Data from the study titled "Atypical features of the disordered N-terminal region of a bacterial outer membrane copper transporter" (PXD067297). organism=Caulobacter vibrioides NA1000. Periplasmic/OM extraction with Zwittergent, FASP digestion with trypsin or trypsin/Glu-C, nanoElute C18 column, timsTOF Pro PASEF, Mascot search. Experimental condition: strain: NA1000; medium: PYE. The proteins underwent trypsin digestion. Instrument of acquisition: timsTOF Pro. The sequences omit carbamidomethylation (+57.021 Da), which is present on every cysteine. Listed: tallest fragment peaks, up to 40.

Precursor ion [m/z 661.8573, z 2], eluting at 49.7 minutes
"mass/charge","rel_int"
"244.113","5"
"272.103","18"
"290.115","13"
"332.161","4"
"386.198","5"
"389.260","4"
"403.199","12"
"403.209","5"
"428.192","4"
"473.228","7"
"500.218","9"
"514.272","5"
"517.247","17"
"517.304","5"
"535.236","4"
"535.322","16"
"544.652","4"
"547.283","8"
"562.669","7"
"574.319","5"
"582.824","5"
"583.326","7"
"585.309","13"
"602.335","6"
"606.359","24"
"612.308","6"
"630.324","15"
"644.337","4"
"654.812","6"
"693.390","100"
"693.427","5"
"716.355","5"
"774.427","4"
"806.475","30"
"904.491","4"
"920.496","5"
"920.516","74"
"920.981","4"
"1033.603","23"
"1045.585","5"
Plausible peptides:
  ASMLNISAFQLK - 99%
Modifications: none | Precursor error: -4.8 ppm | Explained intensity: 74% | Bonds covered: 7 of 11 | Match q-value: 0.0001 | From protein: TonB-dependent receptor (CCNA_01021, A0A0H3C6A4)
Assigned peaks:
272.10 → b3-18
290.12 → b3
332.16 → internal-SML
403.20 → b4
500.22 → b5-17
517.25 → b5
517.30 → y9^2
535.32 → y4
582.82 → y10^2
602.34 → a6
606.36 → y5
630.32 → b6
693.39 → y6
806.48 → y7
920.52 → y8
1033.60 → y9